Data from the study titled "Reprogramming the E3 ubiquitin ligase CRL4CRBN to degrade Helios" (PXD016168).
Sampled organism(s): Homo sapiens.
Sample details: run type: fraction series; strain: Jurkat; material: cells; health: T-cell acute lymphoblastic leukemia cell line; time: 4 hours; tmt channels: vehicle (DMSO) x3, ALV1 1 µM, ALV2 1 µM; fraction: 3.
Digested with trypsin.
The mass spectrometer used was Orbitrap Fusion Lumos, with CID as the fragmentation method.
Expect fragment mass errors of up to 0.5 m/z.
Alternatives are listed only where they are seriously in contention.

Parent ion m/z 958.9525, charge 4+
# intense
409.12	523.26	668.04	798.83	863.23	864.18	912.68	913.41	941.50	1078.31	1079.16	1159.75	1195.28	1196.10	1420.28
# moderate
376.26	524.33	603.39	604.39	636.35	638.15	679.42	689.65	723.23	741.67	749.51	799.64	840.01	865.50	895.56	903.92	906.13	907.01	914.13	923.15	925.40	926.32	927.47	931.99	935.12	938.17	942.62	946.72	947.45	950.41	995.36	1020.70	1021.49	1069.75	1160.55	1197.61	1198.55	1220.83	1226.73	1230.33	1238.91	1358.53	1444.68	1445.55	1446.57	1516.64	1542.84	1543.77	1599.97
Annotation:
409.12: y3
523.26: y4
636.35: y5
749.51: y6
995.36: y8
1197.61: y10
679.42: y11²⁺
840.01: y14²⁺
603.39: b6²⁺
668.04: b7²⁺
741.67: b8²⁺
863.23: b10²⁺
912.68: b11²⁺
1020.70: b13²⁺
1078.31: b14²⁺
1159.75: b15²⁺
1195.28: b16²⁺
1238.91: b17²⁺
1542.84: b22²⁺
927.47: b4-H2O
1444.68: y12 or y24²⁺
524.33: y4 isotope
1198.55: y10 isotope
Suggested sequence: [+229.1629]-K[+229.1629]NDEFIEFNEVSEDYASC[+57.0215]SDMDLLNPHR
Probability: 0.99
Next best: none
Calculated mass: 3831.7762 Da | Matched intensity: 53% | Backbone bonds with an ion: 16 of 27 | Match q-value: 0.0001 | Source protein: Centrosomal protein of 44 kDa (CEP44, Q9C0F1) | Observed mass: 3831.781 Da | Order not shown by the fragments: K1-I6, N9-E10, S12-E13, S19-D20, M21-D22, P26-R28